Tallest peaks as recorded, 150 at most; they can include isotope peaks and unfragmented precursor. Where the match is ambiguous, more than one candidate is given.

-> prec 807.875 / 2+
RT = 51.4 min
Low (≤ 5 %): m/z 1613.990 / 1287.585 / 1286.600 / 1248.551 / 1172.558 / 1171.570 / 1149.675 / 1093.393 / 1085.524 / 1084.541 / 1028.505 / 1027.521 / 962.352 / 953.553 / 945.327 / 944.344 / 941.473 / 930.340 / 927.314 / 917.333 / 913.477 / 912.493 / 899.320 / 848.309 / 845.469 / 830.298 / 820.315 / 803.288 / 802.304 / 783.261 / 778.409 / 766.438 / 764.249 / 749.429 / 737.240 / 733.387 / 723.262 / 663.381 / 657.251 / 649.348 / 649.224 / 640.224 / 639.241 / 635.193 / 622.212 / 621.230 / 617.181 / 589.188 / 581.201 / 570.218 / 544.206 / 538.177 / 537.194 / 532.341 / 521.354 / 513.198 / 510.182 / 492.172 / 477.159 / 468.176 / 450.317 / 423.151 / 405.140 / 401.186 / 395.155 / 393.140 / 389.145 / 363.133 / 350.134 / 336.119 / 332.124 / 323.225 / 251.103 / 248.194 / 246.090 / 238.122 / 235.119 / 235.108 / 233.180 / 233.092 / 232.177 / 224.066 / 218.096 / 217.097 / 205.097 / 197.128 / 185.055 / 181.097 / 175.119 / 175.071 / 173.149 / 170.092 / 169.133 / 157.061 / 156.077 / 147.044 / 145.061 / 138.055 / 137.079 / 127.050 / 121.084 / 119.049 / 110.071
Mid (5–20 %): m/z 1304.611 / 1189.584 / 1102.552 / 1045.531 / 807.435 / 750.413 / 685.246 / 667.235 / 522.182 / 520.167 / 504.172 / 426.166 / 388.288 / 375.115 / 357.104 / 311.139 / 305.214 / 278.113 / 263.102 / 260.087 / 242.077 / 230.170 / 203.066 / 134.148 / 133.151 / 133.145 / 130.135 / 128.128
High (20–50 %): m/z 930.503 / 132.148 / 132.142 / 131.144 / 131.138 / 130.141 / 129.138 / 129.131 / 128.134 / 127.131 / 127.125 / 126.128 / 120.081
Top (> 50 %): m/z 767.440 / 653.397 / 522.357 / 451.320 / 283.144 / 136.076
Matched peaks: 120.081 [Imm-F], 121.084 [Imm-F iso1], 126.128 [reporter], 127.050 [internal SG-H2O], 127.125 [reporter], 127.131 [reporter], 128.128 [reporter], 128.134 [reporter], 129.131 [reporter], 129.138 [reporter], 130.135 [reporter], 130.141 [reporter], 131.138 [reporter], 131.144 [reporter], 132.142 [reporter], 132.148 [reporter], 133.145 [reporter], 133.151 [reporter], 134.148 [reporter], 136.076 [Imm-Y], 137.079 [Imm-Y iso1], 145.061 [internal SG], 175.071 [internal DS-CO], 185.055 [internal DS-H2O], 203.066 [internal DS], 218.096 [internal NM-CO], 235.108 [internal FD-CO], 242.077 [internal DSG-H2O], 246.090 [internal NM], 260.087 [internal DSG], 263.102 [internal FD], 278.113 [internal YN], 283.144 [a2], 305.214 [tag ion], 311.139 [b2], 332.124 [internal FDS-H2O], 336.119 [internal GDY], 350.134 [internal FDS], 375.115 [internal DSGD], 393.140 [internal DYN], 423.151 [internal SGDY], 426.166 [b3], 451.320 [y1], 513.198 [b4], 522.357 [y2], 570.218 [b5], 653.397 [y3], 657.251 [a6], 667.235 [b6-H2O], 685.246 [b6], 749.429 [y4-H2O], 750.413 [y4-NH3], 767.440 [y4], 820.315 [a7], 830.298 [b7-H2O], 848.309 [b7], 913.477 [y5-NH3], 930.503 [y5], 944.344 [b8-H2O], 945.327 [b8-NH3], 962.352 [b8], 1027.521 [y6-H2O], 1028.505 [y6-NH3], 1045.531 [y6], 1084.541 [y7-H2O], 1085.524 [y7-NH3], 1093.393 [b9], 1102.552 [y7], 1171.570 [y8-H2O], 1172.558 [y8-NH3], 1189.584 [y8], 1286.600 [y9-H2O], 1287.585 [y9-NH3], 1304.611 [y9]
Candidate: YFDSGDYNMAK[TMTpro] (0.99)
Modifications: a TMTpro tag on K11 | Calculated mass: 1613.7356 Da | Explained intensity: 86% | Cleavages seen: 9 of 10 | Measured neutral mass: 1613.735 Da | Residues whose order the peaks leave open: Y1-F2

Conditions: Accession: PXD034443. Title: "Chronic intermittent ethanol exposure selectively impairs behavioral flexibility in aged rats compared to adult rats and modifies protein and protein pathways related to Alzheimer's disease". Organism of origin: Rattus norvegicus. The peptides come from proteins digested with trypsin. The peptides were measured on Q Exactive HF.